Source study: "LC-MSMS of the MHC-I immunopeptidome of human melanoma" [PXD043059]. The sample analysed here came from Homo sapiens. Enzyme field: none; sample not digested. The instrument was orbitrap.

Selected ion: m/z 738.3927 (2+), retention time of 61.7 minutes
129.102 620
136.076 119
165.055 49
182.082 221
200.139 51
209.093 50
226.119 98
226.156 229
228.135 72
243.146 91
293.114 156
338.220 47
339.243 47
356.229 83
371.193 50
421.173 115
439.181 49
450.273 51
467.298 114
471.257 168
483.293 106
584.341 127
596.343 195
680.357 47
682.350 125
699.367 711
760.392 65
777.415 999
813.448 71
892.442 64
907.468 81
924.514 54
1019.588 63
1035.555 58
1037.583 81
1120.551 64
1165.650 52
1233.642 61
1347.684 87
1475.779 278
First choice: KNLDIDPKLQEY - high, 99%
Molecular formula: C66H106N16O22; Explained intensity: 79%; Bonds covered: 11 of 11; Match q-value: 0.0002; Protein match: La-related protein 1 (LARP1, Q6PKG0); Protein positions: 1003-1014; Species: Homo sapiens; Order not fixed by the main ion series: none
Ion assignments: 182.082 y1; 439.181 y3; 680.357 y5; 777.415 y6; 892.442 y7; 1120.551 y9; 1233.642 y10; 1347.684 y11; 243.146 b2; 356.229 b3; 471.257 b4; 584.341 b5; 699.367 b6; 924.514 b8; 1165.650 b10; 293.114 y2-H2O; 421.173 y3-H2O; 760.392 y6-NH3; 226.119 b2-NH3; 338.220 b3-H2O; 682.350 b6-NH3; 1019.588 b9-H2O; 1475.779 p; 200.139 int. NL-CO; 226.156 int. PK; 228.135 int. NL; 371.193 int. LQE; 467.298 int. PKLQ; 596.343 int. PKLQE; 136.076 immonium Y